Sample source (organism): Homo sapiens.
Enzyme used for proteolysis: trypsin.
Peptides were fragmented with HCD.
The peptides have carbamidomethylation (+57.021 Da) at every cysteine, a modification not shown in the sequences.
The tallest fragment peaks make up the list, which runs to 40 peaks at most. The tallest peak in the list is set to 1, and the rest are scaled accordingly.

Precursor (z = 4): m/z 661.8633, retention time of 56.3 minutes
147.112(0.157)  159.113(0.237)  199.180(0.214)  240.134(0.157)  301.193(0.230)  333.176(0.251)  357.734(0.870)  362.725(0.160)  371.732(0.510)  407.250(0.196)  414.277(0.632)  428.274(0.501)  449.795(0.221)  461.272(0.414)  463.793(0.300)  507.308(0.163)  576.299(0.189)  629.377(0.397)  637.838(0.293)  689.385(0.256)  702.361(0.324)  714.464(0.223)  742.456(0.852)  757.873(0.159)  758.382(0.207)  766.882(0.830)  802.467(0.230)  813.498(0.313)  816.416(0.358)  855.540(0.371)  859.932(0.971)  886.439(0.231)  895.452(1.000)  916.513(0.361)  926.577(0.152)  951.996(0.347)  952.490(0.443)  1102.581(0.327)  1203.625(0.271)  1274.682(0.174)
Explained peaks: 147.112 -> y1; 333.176 -> y3; 461.272 -> y4; 576.299 -> y5; 689.385 -> y6; 802.467 -> y7; 916.513 -> y8; 1102.581 -> y9; 1203.625 -> y10; 1274.682 -> y11; 637.838 -> y11(2+); 702.361 -> y12(2+); 766.882 -> y13(2+); 816.416 -> y14(2+); 859.932 -> y15(2+); 895.452 -> y16(2+); 951.996 -> y17(2+); 629.377 -> b6; 742.456 -> b7; 371.732 -> b7(2+); 855.540 -> b8; 428.274 -> b8(2+); 926.577 -> b9; 463.793 -> b9(2+); 507.308 -> b10(2+); 757.873 -> y13-18(2+); 886.439 -> y16-18(2+); 362.725 -> b7-18(2+); 714.464 -> a7; 952.490 -> y17(2+) 13C
Peptide call: SKRASVLLASVEEATWNLLDKGEK (almost certain)
Calculated mass: 2643.4232 Da
Precursor mass error: +0.3 ppm
Matched intensity: 77%
Cleavages seen: 17 of 23
Measured neutral mass: 2643.424 Da
Residues the ladder does not order: S1-V6, G22-E23